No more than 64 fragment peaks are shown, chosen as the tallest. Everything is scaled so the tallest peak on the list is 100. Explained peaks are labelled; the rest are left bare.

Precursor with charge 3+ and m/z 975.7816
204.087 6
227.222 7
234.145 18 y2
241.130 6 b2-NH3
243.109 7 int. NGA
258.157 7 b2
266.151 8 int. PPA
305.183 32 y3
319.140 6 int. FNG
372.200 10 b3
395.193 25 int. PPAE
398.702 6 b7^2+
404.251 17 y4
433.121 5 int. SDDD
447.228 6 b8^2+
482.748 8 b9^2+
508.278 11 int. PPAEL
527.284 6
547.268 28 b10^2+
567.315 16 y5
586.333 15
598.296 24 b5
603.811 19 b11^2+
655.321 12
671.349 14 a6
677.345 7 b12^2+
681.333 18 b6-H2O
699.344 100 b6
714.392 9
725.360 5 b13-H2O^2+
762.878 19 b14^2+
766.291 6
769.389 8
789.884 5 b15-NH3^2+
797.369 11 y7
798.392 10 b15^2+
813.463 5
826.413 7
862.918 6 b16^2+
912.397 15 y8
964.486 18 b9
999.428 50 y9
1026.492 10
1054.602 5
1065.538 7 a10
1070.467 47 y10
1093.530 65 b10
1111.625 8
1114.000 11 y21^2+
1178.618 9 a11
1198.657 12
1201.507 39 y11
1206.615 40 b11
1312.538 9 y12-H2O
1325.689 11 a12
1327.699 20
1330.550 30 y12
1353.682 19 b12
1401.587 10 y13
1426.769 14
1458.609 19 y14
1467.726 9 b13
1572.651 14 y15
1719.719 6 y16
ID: TRNPETPPAELFNGAEMASDDDYVASK
ID confidence: almost certain, 99%
Also possible: -
Formula: C124H189N33O47S; Calculated monoisotopic mass: 2924.3134 Da; Intensity explained: 85%; Protein's organism: Danio rerio; Measured neutral mass: 2924.323 Da; Residues whose order the peaks leave open: T1-R2, P4-E5, S26-K27

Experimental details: Sample organism: Danio rerio. The protease used was trypsin. MS/MS fragmentation: HCD.